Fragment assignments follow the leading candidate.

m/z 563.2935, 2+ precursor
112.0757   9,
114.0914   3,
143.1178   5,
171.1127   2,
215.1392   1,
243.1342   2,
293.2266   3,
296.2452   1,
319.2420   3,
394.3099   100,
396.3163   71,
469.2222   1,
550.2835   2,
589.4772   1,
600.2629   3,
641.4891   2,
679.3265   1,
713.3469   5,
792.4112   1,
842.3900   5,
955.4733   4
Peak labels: y3 at 469.2222; y4 at 600.2629; y5 at 713.3469; y6 at 842.3900; y7 at 955.4733; b2 at 171.1127; a2 at 143.1178
Rank 1: GILELMMRY
Estimated confidence: fairly high
Mods: none
Chemical formula: C50H84N12O13S2
Theoretical neutral mass: 1124.5722 Da
Precursor mass error: +0.2 ppm
Share of listed intensity explained: 11%
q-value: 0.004
Source protein: Calcineurin-binding protein cabin-1 (CABIN1, Q9Y6J0)
Location: 483-491
Taxon: Homo sapiens
Order taken from the database: G1-I2, M7-Y9

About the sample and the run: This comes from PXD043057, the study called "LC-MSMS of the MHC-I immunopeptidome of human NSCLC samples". The origin of the sample is Homo sapiens. Sample conditions: material: lung tumor tissue; clinical group: non-small cell lung carcinoma; extract: MHC class I immunoprecipitation (W6/32), eluted peptides. No protease was used to prepare these peptides. What were the spectra measured on? orbitrap.